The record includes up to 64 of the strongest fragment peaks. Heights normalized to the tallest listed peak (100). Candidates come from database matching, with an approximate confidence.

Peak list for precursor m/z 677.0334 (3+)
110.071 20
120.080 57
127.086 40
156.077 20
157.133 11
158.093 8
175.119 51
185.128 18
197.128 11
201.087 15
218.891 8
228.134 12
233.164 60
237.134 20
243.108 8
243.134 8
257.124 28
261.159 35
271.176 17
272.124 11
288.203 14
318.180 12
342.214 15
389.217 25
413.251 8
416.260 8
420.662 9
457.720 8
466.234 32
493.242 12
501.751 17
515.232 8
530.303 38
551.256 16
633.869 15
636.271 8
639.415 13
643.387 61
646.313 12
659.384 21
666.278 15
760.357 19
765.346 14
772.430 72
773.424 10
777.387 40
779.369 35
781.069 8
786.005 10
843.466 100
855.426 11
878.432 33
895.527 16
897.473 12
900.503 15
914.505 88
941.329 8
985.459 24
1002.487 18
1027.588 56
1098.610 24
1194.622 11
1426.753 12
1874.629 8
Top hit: FLEQQNK[+43.0058]ALAAELNQLR (moderate); else [+43.0058]-FLEQQNKALAAELNQLR (very low)
The site of the modification is ambiguous.
Source protein: Glial fibrillary acidic protein (GFAP, P14136); Organism: Homo sapiens; Observed mass: 2028.078 Da
Interpreted peaks, taking the likeliest candidate: 120.080 immonium F, 157.133 int(AL-CO), 158.093 y1-NH3, 175.119 y1, 185.128 int(AL), 201.087 int(AE), 228.134 int(LN), 233.164 a2, 243.108 int(QN), 243.134 int(LE), 257.124 int(QQ), 261.159 b2, 271.176 y2-NH3, 272.124 int(AAE), 288.203 y2, 416.260 y3, 457.720 b7-NH3 2+, 466.234 b7 2+, 493.242 b8-NH3 2+, 501.751 b8 2+, 530.303 y4, 643.387 y5, 646.313 b5, 760.357 b6, 772.430 y6, 843.466 y7, 897.473 y8-NH3, 914.505 y8, 1027.588 y9

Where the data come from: The material is from Homo sapiens. Recorded for this sample: clinical group: histologically normal; time: adult; material: spinal cord; extract: basic reversed-phase peptide fractionation; method: basic reversed-phase fractionation, LTQ Orbitrap Elite; fraction: 18. Digest: trypsin. Spectra were acquired by HCD fragmentation.